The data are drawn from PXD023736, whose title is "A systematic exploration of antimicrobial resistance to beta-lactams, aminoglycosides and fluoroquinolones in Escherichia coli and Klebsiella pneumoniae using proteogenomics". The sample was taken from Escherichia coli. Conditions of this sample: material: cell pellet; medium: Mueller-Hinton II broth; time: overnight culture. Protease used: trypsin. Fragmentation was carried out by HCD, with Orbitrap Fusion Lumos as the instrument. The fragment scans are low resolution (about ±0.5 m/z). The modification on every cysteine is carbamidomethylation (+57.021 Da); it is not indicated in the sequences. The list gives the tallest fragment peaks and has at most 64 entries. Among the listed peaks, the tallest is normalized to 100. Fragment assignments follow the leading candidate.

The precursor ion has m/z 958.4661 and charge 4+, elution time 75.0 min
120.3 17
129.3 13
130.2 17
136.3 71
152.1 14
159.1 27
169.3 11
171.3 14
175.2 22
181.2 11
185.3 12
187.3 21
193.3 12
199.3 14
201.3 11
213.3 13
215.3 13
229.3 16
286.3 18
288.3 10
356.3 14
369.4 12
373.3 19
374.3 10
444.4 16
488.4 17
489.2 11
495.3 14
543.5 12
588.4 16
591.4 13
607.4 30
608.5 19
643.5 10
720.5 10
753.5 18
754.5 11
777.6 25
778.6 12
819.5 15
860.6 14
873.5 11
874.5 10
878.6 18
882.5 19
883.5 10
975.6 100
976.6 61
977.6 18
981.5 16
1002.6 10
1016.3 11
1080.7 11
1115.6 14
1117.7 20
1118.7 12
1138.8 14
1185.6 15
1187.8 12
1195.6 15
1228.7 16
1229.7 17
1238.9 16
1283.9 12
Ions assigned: [(175.2, "y1"), (373.3, "y3"), (187.3, "y3^2"), (444.4, "y4"), (607.4, "y5"), (720.5, "y6"), (777.6, "y7"), (878.6, "y8"), (975.6, "y9"), (488.4, "y9^2"), (873.5, "b7"), (1002.6, "b8"), (1115.6, "b9"), (1228.7, "b10"), (1080.7, "b18-18^2"), (120.3, "imm. F"), (136.3, "imm. Y"), (778.6, "y7 M+1"), (976.6, "y9 M+1")]
Sequence: WMGFTHLELLPLNEHPFDGSWGYQPTGLYAPTR (low); alternatively WMGFTHLELLPINEHPFDGSWGYQPTGLYAPTR (low)
Leucine and isoleucine cannot be told apart here.